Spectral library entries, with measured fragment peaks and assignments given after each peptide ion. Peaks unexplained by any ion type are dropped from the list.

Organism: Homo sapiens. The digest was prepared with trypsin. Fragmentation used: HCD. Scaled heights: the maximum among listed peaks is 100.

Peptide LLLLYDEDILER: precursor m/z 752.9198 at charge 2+
227.1759 [100] "b2"
1052.4945 [76] "y8"
199.1811 [63] "a2"
340.2601 [38] "b3"
1165.5725 [32] "y9"
889.4296 [30] "y7"
136.0760 [22] "imm Y"
1278.6650 [22] "y10"
774.4037 [14] "y6"
175.1196 [11] "y1"
530.3327 [10] "y4"
390.2390 [6] "LLY internal"
417.2451 [3] "y3"
158.0934 [2] "y1-NH3"
Probability: 99%

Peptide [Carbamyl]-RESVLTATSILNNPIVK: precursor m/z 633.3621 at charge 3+
797.4876 [100] "y7"
684.4037 [81] "y6"
970.4937 [46] "b9-H2O"
485.7515 [46] "b9-H2O(2+)"
391.7113 [41] "b7-H2O(2+)"
628.3430 [40] "b5"
800.4235 [37] "b7"
729.3892 [36] "b6"
997.6024 [35] "y9"
147.1125 [33] "y1"
456.3188 [28] "y4"
711.3840 [27] "b6-H2O"
910.5859 [26] "y8"
356.1921 [26] "b6-H2O(2+)"
515.2587 [26] "b4"
988.4953 [18] "b9"
1101.5808 [18] "b10"
442.2316 [18] "b8-H2O(2+)"
365.1971 [16] "b6(2+)"
570.3633 [16] "y5"
1098.6425 [14] "y10"
246.1805 [11] "y2"
883.4639 [11] "b8-H2O"
772.4306 [10] "a7"
712.3737 [9] "b6-NH3"
901.4760 [9] "b8"
721.8881 [6] "b13(2+)"
439.2283 [5] "LNNP internal"
627.3606 [5] "p-H2O(3+)"
783.4008 [4] "b7-NH3"
Probability: 99%

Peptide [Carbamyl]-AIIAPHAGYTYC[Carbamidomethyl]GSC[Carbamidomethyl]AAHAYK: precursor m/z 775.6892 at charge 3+
228.1341 [100] "b2"
306.1585 [44] "APH internal"
341.2187 [41] "b3"
964.4300 [32] "y9"
200.1390 [23] "a2"
381.2136 [20] "y3"
1124.4548 [11] "y10"
518.2751 [9] "y4"
310.1755 [8] "y2"
820.3647 [8] "y7"
1608.6686 [8] "y14"
280.1392 [8] "AAH internal"
957.4154 [7] "y17(2+)"
Probability: 99%